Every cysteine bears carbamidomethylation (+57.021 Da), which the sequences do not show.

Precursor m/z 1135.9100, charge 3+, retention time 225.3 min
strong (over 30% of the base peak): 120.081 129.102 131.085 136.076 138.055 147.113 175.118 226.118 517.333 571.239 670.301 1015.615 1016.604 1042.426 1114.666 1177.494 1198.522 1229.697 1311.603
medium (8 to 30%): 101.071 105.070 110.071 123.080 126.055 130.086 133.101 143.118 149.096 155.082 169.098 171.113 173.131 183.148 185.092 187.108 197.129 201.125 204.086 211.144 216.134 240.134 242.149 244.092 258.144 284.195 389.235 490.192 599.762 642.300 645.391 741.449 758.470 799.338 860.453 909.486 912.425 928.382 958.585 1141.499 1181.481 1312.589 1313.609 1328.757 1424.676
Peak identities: 147.113: y1, 389.235: y3, 517.333: y4, 645.391: y5, 758.470: y6, 958.585: y8, 1015.615: y9, 1114.666: y10, 1229.697: y11, 1328.757: y12, 129.102: y1-H2O, 130.086: y1-NH3, 258.144: y2-H2O, 741.449: y6-NH3, 571.239: b5-H2O, 670.301: b6-H2O, 799.338: b7-H2O, 928.382: b8-H2O, 1042.426: b9-H2O, 1141.499: b10-H2O, 1198.522: b11-H2O, 599.762: b11-H2O++, 1311.603: b12-H2O, 1312.589: b12-NH3, 1424.676: b13-H2O, 216.134: int(SK), 242.149: int(LQ), 244.092: int(EN), 284.195: int(GLI), 101.071: imm Q, 136.076: imm Y
Proposed peptide: Q[Deamidated]ESKDVEENVGLIVYNGAMVDVGSLLQKLEK
Est. probability: 55%
Could also be: QESKDVEEN[Deamidated]VGLIVYNGAMVDVGSLLQKLEK (25%); QESKDVEENVGLIVYN[Deamidated]GAMVDVGSLLQKLEK (5%)
Too few site-determining ions to place the modification firmly.
Source protein: Cell division cycle and apoptosis regulator protein 1 (CCAR1, Q8IX12) | Protein positions: 1013-1043 | Taxon: Homo sapiens | Neutral mass: 3404.708 Da

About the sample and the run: Taxon: Homo sapiens. Recorded for this sample: material: peripheral blood mononuclear cells; treatment: untreated control; extract: nuclear proteins; method: Q Exactive LC-MS/MS. Proteins were proteolysed with trypsin. The fragments were produced by HCD.